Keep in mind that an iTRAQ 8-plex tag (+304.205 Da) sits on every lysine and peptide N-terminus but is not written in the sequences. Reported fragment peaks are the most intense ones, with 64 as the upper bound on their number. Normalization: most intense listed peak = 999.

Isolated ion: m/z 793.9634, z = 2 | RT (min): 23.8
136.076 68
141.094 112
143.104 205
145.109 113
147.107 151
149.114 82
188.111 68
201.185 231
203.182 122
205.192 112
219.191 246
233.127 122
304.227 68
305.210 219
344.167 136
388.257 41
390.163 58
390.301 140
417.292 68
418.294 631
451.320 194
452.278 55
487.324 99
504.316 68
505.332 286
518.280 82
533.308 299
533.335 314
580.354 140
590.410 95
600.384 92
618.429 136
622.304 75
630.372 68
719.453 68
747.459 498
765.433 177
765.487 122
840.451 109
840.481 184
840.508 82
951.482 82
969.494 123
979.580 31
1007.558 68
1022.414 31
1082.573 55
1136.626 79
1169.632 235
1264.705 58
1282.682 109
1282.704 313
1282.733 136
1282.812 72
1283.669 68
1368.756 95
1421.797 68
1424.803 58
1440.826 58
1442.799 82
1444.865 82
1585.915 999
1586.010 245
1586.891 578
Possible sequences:
* LSLEPYEK 0.99
Calculated mass: 1585.9177 Da; Precursor mass error: -3.4 ppm; Bond coverage: 6 of 7; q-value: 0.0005; Organism: Thermococcus eurythermalis
Peak annotations: 451.320 -> y1 | 580.354 -> y2 | 840.481 -> y4 | 969.494 -> y5 | 1082.573 -> y6 | 1169.632 -> y7 | 418.294 -> b1 | 505.332 -> b2 | 618.429 -> b3 | 747.459 -> b4 | 1007.558 -> b6 | 1136.626 -> b7 | 951.482 -> y5-H2O | 533.308 -> y6-NH3²⁺ | 487.324 -> b2-H2O | 600.384 -> b3-H2O | 390.301 -> a1 | 590.410 -> a3 | 719.453 -> a4 | 979.580 -> a6 | 390.163 -> internal EPY | 136.076 -> imm Y | 305.210 -> whole tag

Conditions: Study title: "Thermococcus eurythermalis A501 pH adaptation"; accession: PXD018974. Sample source (organism): Thermococcus eurythermalis. Conditions of this sample: strain: A501; material: cells; medium: Thermococcales rich medium; time: mid-exponential phase; mixed conditions: pH 4, pH 7 (control), pH 9; genome: CP008887-CP008888. Digested with trypsin. Acquired on TripleTOF 5600.